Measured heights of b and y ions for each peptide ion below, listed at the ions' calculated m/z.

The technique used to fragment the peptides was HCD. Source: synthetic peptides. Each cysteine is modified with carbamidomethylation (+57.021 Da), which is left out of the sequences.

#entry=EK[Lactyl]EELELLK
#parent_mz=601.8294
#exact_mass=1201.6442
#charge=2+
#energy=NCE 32
Mass	int	label
1073.609	2.3	y(8)
1056.546	0.9	b(8)
943.462	1.5	b(7)
873.493	100.0	y(7)
830.378	2.4	b(6)
744.450	45.8	y(6)
701.335	4.1	b(5)
615.408	37.4	y(5)
588.251	1.6	b(4)
537.308	6.6	y(8)++
528.777	3.2	b(8)++
502.324	33.9	y(4)
472.235	0.2	b(7)++
459.209	6.2	b(3)
373.281	31.4	y(3)
351.171	0.7	b(5)++
330.166	22.3	b(2)
260.197	35.1	y(2)
147.113	55.3	y(1)
//

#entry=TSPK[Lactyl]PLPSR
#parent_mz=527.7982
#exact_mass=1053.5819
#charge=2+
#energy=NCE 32
Mass	int	label
866.509	27.0	y(7)
769.457	7.0	y(6)
696.393	0.7	b(6)
569.341	100.0	y(5)
486.256	5.3	b(4)
477.274	1.3	y(8)++
472.288	1.3	y(4)
433.758	87.5	y(7)++
359.204	7.7	y(3)
292.158	0.4	b(5)++
286.140	0.9	b(3)
236.648	0.4	y(4)++
189.087	15.6	b(2)
175.119	15.4	y(1)
//

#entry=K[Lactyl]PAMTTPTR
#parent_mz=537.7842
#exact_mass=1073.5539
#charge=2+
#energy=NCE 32
Mass	int	label
874.445	100.0	y(8)
799.402	1.7	b(7)
777.392	68.3	y(7)
706.355	35.9	y(6)
702.349	0.5	b(6)
601.301	0.6	b(5)
575.315	43.8	y(5)
500.254	16.1	b(4)
474.267	10.2	y(4)
437.726	44.2	y(8)++
373.219	13.8	y(3)
369.213	40.3	b(3)
298.176	26.8	b(2)
175.119	70.2	y(1)
//

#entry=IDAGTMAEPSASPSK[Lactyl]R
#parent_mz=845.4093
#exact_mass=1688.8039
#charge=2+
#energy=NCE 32
Mass	int	label
1390.663	1.2	y(13)
1333.642	2.0	y(12)
1232.594	7.6	y(11)
1131.499	0.5	b(12)
1101.553	21.5	y(10)
1030.516	16.2	y(9)
901.474	100.0	y(8)
804.421	0.9	y(7)
789.345	3.6	b(8)
717.389	4.7	y(6)
660.302	4.5	b(7)
646.352	6.4	y(5)
589.265	4.5	b(6)
559.320	12.2	y(4)
451.241	1.7	y(8)++
357.177	1.7	b(4)
300.155	1.7	b(3)
229.118	6.0	b(2)
175.119	15.5	y(1)
//

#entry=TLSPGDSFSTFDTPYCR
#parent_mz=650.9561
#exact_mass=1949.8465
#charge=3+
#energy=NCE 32
Mass	int	label
1380.589	0.6	y(11)
1293.557	5.1	y(10)
1146.488	12.2	y(9)
1059.456	0.6	y(8)
993.452	2.3	b(10)
958.409	22.5	y(7)
825.349	23.3	y(14)++
811.340	50.0	y(6)
805.373	1.5	b(8)
696.313	50.0	y(5)
658.304	9.5	b(7)
595.266	100.0	y(4)
571.272	3.4	b(6)
530.232	2.4	y(8)++
498.213	22.1	y(3)
348.660	11.0	y(5)++
335.150	14.4	y(2)
302.171	11.1	b(3)
298.136	62.1	y(4)++
215.139	83.2	b(2)
175.119	68.5	y(1)
//

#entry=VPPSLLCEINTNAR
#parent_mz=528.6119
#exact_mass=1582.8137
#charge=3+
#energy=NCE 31
Mass	int	label
1090.531	1.6	y(9)
1009.539	7.0	b(9)
977.447	6.9	y(8)
896.455	31.3	b(8)
817.416	15.3	y(7)
767.412	15.1	b(7)
694.354	0.6	y(12)++
688.374	21.3	y(6)
607.381	30.6	b(6)
575.290	100.0	y(5)
494.297	24.0	b(5)
461.247	33.2	y(4)
409.212	11.5	y(7)++
294.181	13.8	b(3)
288.148	8.1	y(5)++
246.156	6.9	y(2)
197.128	77.8	b(2)
175.119	75.9	y(1)
//

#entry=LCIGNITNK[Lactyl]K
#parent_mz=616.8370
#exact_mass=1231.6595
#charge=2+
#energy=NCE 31
Mass	int	label
959.552	54.3	y(8)
846.468	100.0	y(7)
789.446	8.7	y(6)
675.404	12.5	y(5)
671.354	1.8	b(6)
562.320	43.0	y(4)
558.270	1.7	b(5)
461.272	27.1	y(3)
444.228	6.5	b(4)
347.229	21.7	y(2)
147.113	25.8	y(1)
//

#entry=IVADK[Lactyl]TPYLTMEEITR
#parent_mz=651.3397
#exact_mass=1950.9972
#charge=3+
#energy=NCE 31
Mass	int	label
1353.672	1.0	y(11)
1252.624	30.2	y(10)
1155.571	13.9	y(9)
992.508	44.8	y(8)
960.504	7.1	b(8)
879.424	100.0	y(7)
797.440	13.9	b(7)
778.376	95.0	y(6)
700.388	36.8	b(6)
677.340	6.1	y(11)++
647.336	92.2	y(5)
626.816	6.6	y(10)++
587.821	1.8	b(10)++
518.293	49.9	y(4)
440.216	9.8	y(7)++
399.224	8.1	b(4)
389.251	12.6	y(3)
284.197	6.5	b(3)
276.167	32.3	y(2)
213.160	83.2	b(2)
175.119	42.3	y(1)
//

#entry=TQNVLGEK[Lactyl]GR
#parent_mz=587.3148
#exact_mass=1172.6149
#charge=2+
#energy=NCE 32
Mass	int	label
1072.575	0.7	y(9)
944.516	87.0	y(8)
942.489	0.1	b(8)
830.473	27.9	y(7)
731.405	100.0	y(6)
618.321	86.8	y(5)
613.330	0.3	b(6)
561.299	8.3	y(4)
556.309	2.4	b(5)
536.791	0.5	y(9)++
472.762	0.2	y(8)++
443.225	21.5	b(4)
432.257	15.0	y(3)
366.206	1.7	y(6)++
344.156	46.9	b(3)
309.664	0.1	y(5)++
232.140	9.3	y(2)
230.114	85.0	b(2)
175.119	5.0	y(1)
//

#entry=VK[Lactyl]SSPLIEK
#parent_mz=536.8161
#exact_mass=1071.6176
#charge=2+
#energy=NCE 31
Mass	int	label
973.556	16.3	y(8)
926.519	0.6	b(8)
773.440	100.0	y(7)
686.408	19.7	y(6)
684.393	3.6	b(6)
599.376	20.4	y(5)
502.324	0.9	y(4)
487.282	10.7	y(8)++
474.256	10.5	b(4)
399.242	0.3	b(7)++
389.239	12.7	y(3)
387.224	10.3	b(3)
300.192	39.7	b(2)
286.158	1.6	b(5)++
276.155	22.9	y(2)
147.113	46.6	y(1)
//

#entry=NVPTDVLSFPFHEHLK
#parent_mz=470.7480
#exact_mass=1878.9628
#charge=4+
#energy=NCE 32
Mass	int	label
1254.663	0.6	y(10)
1141.579	5.6	y(9)
1054.547	7.3	y(8)
973.499	0.2	b(9)
907.478	57.0	y(7)
826.430	0.4	b(8)
810.426	13.1	y(6)
785.407	12.8	y(13)++
742.364	0.9	b(13)++
739.398	1.8	b(7)
734.883	3.6	y(12)++
677.369	1.9	y(11)++
663.357	22.4	y(5)
627.835	24.4	y(10)++
626.314	22.2	b(6)
571.293	45.5	y(9)++
556.291	29.9	y(14)+++
527.777	18.7	y(8)++
527.246	14.3	b(5)
526.298	14.9	y(4)
490.258	0.4	y(12)+++
454.243	100.0	y(7)++
418.893	2.2	y(10)+++
405.716	9.3	y(6)++
397.256	9.0	y(3)
381.198	2.6	y(9)+++
332.182	8.6	y(5)++
311.171	0.7	b(3)
303.164	3.9	y(7)+++
263.653	0.4	y(4)++
260.197	5.7	y(2)
214.119	31.6	b(2)
176.104	0.9	y(4)+++
147.113	24.5	y(1)
//

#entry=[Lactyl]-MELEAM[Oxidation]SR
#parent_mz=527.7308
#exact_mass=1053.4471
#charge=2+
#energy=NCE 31
Mass	int	label
880.343	0.7	b(7)
851.393	26.7	y(7)
722.350	39.0	y(6)
646.275	1.6	b(5)
609.266	82.8	y(5)
575.238	8.0	b(4)
480.223	84.8	y(4)
446.196	8.4	b(3)
426.200	0.5	y(7)++
409.186	13.2	y(3)
333.111	90.1	b(2)
262.151	31.0	y(2)
204.069	100.0	b(1)
175.119	75.0	y(1)
//

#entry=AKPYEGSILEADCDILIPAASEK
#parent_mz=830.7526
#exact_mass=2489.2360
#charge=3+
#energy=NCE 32
Mass	int	label
1549.684	8.7	b(14)
1531.731	0.6	y(14)
1402.688	1.7	y(13)
1331.651	3.9	y(12)
1274.626	5.5	b(12)
1216.624	2.1	y(11)
1159.599	7.9	b(11)
1108.051	0.5	b(21)++
1088.562	7.3	b(10)
1056.594	7.3	y(10)
959.520	6.4	b(9)
944.972	1.1	b(17)++
941.567	8.0	y(9)
846.436	10.4	b(8)
828.483	44.3	y(8)
822.911	1.2	y(15)++
775.346	9.2	b(14)++
766.369	7.8	y(14)++
717.832	0.9	b(13)++
715.398	31.1	y(7)
646.320	3.9	b(6)
637.817	5.4	b(12)++
602.314	100.0	y(6)
589.298	8.3	b(5)
544.785	2.5	b(10)++
505.262	3.3	y(5)
480.263	0.7	b(9)++
460.255	1.6	b(4)
434.225	10.0	y(4)
414.745	0.2	y(8)++
363.187	12.5	y(3)
301.661	5.1	y(6)++
276.155	1.0	y(2)
200.139	15.7	b(2)
147.113	7.4	y(1)
//